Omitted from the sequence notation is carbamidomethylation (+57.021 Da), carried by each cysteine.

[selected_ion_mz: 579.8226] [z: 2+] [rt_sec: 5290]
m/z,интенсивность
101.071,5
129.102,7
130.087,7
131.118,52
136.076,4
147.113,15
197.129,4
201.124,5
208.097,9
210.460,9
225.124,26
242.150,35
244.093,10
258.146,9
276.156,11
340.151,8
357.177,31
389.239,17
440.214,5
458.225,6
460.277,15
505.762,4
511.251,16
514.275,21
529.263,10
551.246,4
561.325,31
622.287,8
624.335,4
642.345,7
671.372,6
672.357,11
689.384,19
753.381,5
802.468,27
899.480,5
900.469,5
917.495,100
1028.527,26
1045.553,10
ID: LQDLQTALQ(deam)K (confidence 99%)
Modifications: deamidation on Q9 | Theoretical neutral mass: 1157.6292 Da | Intensity explained: 77% | From protein: Keratin, type II cytoskeletal 2 oral (KRT76, Q01546) | Protein positions: 447-456 | Precursor neutral mass: 1157.631 Da | Order taken from the database: none
Identified fragments: {"y1": 147.113, "y2": 276.156, "y3": 389.239, "y4": 460.277, "y5": 561.325, "y6": 689.384, "y7": 802.468, "y8": 917.495, "y9": 1045.553, "b2": 242.150, "b3": 357.177, "y1-18": 129.102, "y1-17": 130.087, "y2-18": 258.146, "y6-18": 671.372, "y6-17": 672.357, "y8-18": 899.480, "y8-17": 900.469, "y9-17": 1028.527, "y9-18^2": 514.275, "b2-17": 225.124, "b3-17": 340.151, "b7-17": 753.381, "QD internal": 244.093, "DLQT internal": 458.225, "Imm-Q": 101.071}

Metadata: Sampled organism(s): Homo sapiens. The sample: material: stimulated saliva; extract: LysC and trypsin digest; method: nano-LC C18 reversed phase, Q Exactive HF, top12 DDA HCD. Protein digestion was performed with trypsin. The fragmentation method was HCD.